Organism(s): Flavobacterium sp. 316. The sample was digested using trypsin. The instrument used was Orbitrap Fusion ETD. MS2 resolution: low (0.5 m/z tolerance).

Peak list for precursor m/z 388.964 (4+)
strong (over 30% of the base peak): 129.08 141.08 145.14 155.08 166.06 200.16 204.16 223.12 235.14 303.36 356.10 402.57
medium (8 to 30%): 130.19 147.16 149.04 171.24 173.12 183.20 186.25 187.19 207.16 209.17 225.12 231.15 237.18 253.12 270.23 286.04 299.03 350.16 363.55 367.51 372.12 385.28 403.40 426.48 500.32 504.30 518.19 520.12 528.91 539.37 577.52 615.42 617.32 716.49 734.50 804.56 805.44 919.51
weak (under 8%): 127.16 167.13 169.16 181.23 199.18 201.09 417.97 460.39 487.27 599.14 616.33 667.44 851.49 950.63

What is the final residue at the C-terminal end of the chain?
Lysine (K)

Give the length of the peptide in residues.
Residues: 14.

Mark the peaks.
147.16 y1; 204.16 y2; 303.36 y3; 539.37 y5; 270.23 y5(2+); 667.44 y6; 804.56 y7; 402.57 y7(2+); 919.51 y8; 460.39 y8(2+); 528.91 y9(2+); 577.52 y10(2+); 129.08 y1-H2O; 200.16 a2; 385.28 y4-NH3 or y10(3+)

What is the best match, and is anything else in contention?
NITAPHDHKHVVGK
Assignment confidence: 99%
Next best: n/a

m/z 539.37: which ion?
The identity of the m/z 539.37 peak is y5: the last 5 residues (HVVGK), charge 1+.

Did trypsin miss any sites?
The number of missed sites is 1: after K9.

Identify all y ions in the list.
y1, y2, y3, y5, y6, y7, y8, y9 and y10.

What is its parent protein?
L-glutamate gamma-semialdehyde dehydrogenase (rocA, A0AAC9CY02, Flavobacterium anhuiense), residues 59 to 72 (not unique: other genes encoding it, 2).